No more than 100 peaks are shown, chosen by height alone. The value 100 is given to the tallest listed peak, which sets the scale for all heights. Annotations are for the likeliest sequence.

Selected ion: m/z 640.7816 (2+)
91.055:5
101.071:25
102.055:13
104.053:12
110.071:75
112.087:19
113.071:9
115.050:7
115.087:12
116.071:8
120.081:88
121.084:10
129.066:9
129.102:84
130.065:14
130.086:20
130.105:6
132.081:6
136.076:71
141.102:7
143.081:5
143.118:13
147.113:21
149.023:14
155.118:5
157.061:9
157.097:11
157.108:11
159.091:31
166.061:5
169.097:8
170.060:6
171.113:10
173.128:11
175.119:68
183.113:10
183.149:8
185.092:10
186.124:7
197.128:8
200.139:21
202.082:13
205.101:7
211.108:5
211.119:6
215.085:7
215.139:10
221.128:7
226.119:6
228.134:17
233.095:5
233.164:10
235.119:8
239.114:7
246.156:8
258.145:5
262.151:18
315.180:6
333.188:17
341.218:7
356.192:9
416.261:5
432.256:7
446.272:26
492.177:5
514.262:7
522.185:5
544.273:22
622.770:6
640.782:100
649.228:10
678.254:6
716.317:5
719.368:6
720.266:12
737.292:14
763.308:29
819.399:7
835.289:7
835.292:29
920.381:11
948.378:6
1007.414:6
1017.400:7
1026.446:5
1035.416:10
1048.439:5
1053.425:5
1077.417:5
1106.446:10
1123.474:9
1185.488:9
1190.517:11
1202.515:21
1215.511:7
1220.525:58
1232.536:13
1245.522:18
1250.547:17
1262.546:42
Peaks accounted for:
p++	640.782
Imm-Y	136.076
y1	175.119
b6	835.292
y4	446.272
Imm-Q	101.071
a2	200.139
Imm-R-NH3	112.087
b2	228.134
y3	333.188
y1-H2O	157.108
a7	920.381
b9	1106.446
b8	1035.416
b3	356.192
y2	246.156
b8-H2O	1017.400
b7	948.378
a8	1007.414
y3-H2O	315.180
b2-NH3	211.108
y8	1053.425
Peptide: NLQYYDLSAR + a calcium ion in place of two protons (+37.947 Da) (site open)
Posterior probability: 0.90
Protein: GTP-binding nuclear protein Ran (P38545) | Organism: Plasmodium falciparum

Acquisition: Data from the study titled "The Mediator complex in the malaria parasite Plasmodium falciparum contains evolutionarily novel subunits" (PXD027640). The sample originates from Plasmodium falciparum 3D7. Sample conditions: strain: 3D7; genotype: PfMed31 HA-tagged; treatment: bait: PfMed31-HA. The proteins underwent trypsin digestion. Spectra from Q Exactive.